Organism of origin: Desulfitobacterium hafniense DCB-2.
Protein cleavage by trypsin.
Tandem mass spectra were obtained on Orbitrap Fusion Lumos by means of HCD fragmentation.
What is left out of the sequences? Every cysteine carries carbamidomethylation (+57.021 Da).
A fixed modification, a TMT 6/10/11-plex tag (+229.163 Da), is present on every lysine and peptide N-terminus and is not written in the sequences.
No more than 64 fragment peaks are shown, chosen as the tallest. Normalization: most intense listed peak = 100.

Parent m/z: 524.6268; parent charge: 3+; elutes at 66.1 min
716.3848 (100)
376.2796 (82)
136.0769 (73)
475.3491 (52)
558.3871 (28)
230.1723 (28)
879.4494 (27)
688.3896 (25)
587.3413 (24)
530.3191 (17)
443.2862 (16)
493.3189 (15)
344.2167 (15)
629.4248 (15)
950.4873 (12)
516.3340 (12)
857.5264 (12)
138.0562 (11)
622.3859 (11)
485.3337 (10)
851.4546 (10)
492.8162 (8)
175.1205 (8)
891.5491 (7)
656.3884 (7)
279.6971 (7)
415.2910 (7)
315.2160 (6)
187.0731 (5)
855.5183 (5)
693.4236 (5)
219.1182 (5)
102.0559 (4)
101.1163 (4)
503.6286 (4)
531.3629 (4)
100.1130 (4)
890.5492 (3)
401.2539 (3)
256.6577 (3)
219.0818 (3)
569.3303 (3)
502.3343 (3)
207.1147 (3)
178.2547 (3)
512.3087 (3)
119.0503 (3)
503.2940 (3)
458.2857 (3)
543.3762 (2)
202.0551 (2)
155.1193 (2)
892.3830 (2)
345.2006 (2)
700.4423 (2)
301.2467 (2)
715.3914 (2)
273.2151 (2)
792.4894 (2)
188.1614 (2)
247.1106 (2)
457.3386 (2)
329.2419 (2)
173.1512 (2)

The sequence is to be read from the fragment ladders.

From precursor m/z 524.6268 and charge 3+, the neutral mass comes to 1570.859 Da.

y series | from C-terminus | start H2O + H+ (19.018):
y1 376.2796: +357.2618 = K(+229.16)
y2 475.3491: +99.0695 = V
y3 622.3859: +147.0368 = M(+15.99)
y4 693.4236: +71.0377 = A
Remaining mass between the last y ion and MH+: 878.44 = an open gap

The b ions, taken from the N-terminus, build up from a proton (1.007):
b1 344.2167: +343.2094 = N with the terminal +229.16
b2 443.2862: +99.0695 = V
b3 530.3191: +87.0329 = S
b4 587.3413: +57.0222 = G
b5 716.3848: +129.0435 = E
b6 879.4494: +163.0646 = Y
b7 950.4873: +71.0379 = A
What remains between the final b ion and the whole peptide (MH+, less water)? 603.37 = an open gap

The spectrum matches NVSGEYAM[Oxidation]VK, whose calculated mass is 1570.843 Da.

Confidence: confident, 99%
Fragment matches: 376.2796 (y(1)), 475.3491 (y(2)), 622.3859 (y(3)), 693.4236 (y(4)), 344.2167 (b(1)), 443.2862 (b(2)), 530.3191 (b(3)), 587.3413 (b(4)), 716.3848 (b(5)), 879.4494 (b(6)), 950.4873 (b(7)), 457.3386 (y(2)-H2O), 558.3871 (y(3)-CH4SO), 629.4248 (y(4)-CH4SO), 792.4894 (y(5)-CH4SO), 512.3087 (b(3)-H2O), 569.3303 (b(4)-H2O), 415.2910 (a(2)), 688.3896 (a(5)), 851.4546 (a(6)), 503.2940 (prec-CH4SO+++), 187.0731 (internal-GE), 219.0818 (internal-AM[Oxidation]), 102.0559 (immonium E), 136.0769 (immonium Y), 230.1723 (cleaved tag), 503.6286 (prec-CH4SO+++ isotope)